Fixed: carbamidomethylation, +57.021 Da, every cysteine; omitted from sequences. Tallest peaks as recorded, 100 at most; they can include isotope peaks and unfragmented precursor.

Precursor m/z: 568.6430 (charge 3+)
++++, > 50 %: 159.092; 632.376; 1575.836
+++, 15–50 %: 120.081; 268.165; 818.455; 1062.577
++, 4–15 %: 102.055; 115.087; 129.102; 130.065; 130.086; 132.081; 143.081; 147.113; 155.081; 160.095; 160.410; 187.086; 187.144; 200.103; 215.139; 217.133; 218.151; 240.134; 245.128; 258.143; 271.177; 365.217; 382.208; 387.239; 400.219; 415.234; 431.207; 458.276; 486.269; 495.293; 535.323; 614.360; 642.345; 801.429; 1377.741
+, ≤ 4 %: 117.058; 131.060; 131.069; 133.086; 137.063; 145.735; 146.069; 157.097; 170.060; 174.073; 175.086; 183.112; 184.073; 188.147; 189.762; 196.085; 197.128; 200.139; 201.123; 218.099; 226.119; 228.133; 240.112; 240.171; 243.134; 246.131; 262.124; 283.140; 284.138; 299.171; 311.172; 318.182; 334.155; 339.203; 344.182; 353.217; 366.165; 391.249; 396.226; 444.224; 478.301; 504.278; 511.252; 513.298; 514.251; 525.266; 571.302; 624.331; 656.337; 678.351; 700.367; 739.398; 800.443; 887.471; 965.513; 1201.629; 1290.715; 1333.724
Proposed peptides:
* AAGVTIEPFWPGLFAK (high, 99%)
Molecular formula: C84H122N18O20
Precursor mass error: -0.6 ppm
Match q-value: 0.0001
Protein: Large ribosomal subunit protein P1 (rplp1, Q6P5K5)
Residues: 34-49
Organism: Danio rerio
Peak assignments: 102.055: Imm-E, 115.087: a2, 120.081: Imm-F, 129.102: y1-18, 130.086: y1-17, 143.081: b2, 147.113: y1, 155.081: int PG, 157.097: int GV, 159.092: Imm-W, 160.095: Imm-W 13C, 183.112: y3^2, 187.144: int TI-28, 188.147: int TI-28 13C, 197.128: int TI-18, 200.103: b3, 200.139: y2-18, 201.123: y2-17, 215.139: int TI, 217.133: int PF-28, 218.151: y2, 228.133: int AGV, 240.134: int GVT-18, 243.134: int IE, 245.128: int PF, 246.131: int PF 13C, 258.143: int GVT, 268.165: y5^2, 271.177: a4, 284.138: int WP, 299.171: b4, 318.182: int GLF, 334.155: int FW, 344.182: int TIE, 365.217: y3, 382.208: b5-18, 400.219: b5, 415.234: int PGLF, 431.207: int PFW, 478.301: y4, 486.269: int PGLFA, 495.293: b6-18, 513.298: b6, 535.323: y5, 624.331: b7-18, 632.376: y6, 642.345: b7, 739.398: b8, 801.429: y7-17, 818.455: y7, 1062.577: y9

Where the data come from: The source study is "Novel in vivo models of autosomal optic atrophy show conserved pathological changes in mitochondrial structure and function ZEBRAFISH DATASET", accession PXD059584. In terms of species, the sample is from Danio rerio. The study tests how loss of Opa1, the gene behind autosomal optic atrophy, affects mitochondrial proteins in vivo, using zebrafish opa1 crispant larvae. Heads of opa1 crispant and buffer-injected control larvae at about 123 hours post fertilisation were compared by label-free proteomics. Conditions of this sample: material: larval heads. Enzymatic digestion was performed using trypsin. Acquired on Q Exactive. Processing: isotope clusters collapsed and converted to charge 1; other peaks left as measured.